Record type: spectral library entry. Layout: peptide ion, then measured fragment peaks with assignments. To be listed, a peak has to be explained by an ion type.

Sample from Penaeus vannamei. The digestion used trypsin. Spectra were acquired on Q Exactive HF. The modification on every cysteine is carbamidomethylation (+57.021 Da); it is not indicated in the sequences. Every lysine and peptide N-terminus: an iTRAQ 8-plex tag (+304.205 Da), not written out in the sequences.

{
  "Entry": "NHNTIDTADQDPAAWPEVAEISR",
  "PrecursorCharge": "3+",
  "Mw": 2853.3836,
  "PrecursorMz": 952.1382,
  "mass": [110.071,159.091,169.097,175.119,240.133,386.203,419.248,500.261,541.779,556.305,643.817,670.349,674.375,756.349,765.359,884.473,900.477,999.500,1086.557,1157.587,1325.682],
  "relInt": [18.7,14.7,23.8,30.5,25.5,17.2,14.8,19.1,19.3,13.6,17.9,11.0,14.6,11.6,31.6,10.9,100.0,13.5,29.7,15.5,37.3],
  "assignment": ["imm. H","imm. W","int PA","y1","int PAA","b4^2","b1","b6^2","b7-H2O^2","b2","b9^2","b3","y6","b11-H2O^2","b11^2","b5","y8","b6","y9","y10","y12"]
}
Certainty: confident

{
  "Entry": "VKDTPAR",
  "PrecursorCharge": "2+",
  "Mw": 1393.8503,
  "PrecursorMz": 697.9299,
  "mass": [175.119,326.180,343.209,376.283,404.279,444.256,688.923,689.430,951.604,991.585],
  "relInt": [31.7,7.8,14.4,10.6,20.5,100.0,9.5,13.3,40.3,13.2],
  "assignment": ["y1","y3-NH3","y3","a1","b1","y4","p-H2O^2","p-H2O^2 13C","b3","y6"]
}
Certainty: confident

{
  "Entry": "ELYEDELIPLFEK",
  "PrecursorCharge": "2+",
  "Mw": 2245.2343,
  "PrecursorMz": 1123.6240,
  "mass": [183.149,211.144,305.211,358.214,406.257,434.253,451.316,519.345,547.338,562.349,580.359,682.409,710.401,727.428,839.444,937.566,954.471,1050.648,1055.518,1083.514,1168.607,1196.598,1309.683],
  "relInt": [6.6,10.4,13.9,4.9,6.5,87.6,44.3,10.6,41.5,5.0,17.6,9.0,25.6,19.1,21.8,100.0,40.2,10.5,6.0,49.3,8.6,64.8,49.9],
  "assignment": ["int IP-CO","int IP","whole tag","int PLF","a1","b1","y1","a2","b2","y2-H2O","y2","a3","b3","y3","b4","y5","b5","y6","a6","b6","a7","b7","b8"]
}
Certainty: confident

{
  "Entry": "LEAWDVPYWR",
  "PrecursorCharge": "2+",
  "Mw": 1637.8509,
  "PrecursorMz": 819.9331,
  "mass": [159.092,175.119,344.172,418.294,547.337,604.287,618.375,621.315,720.383,919.483,1018.549,1021.487,1092.526,1221.566],
  "relInt": [32.9,43.9,11.5,54.1,28.6,21.9,15.6,33.3,100.0,39.7,12.0,12.0,19.5,24.4],
  "assignment": ["imm. W","y1","y2-NH3","b1","b2","y4-NH3","b3","y4","y5","b5","b6","y7","y8","y9"]
}
Certainty: confident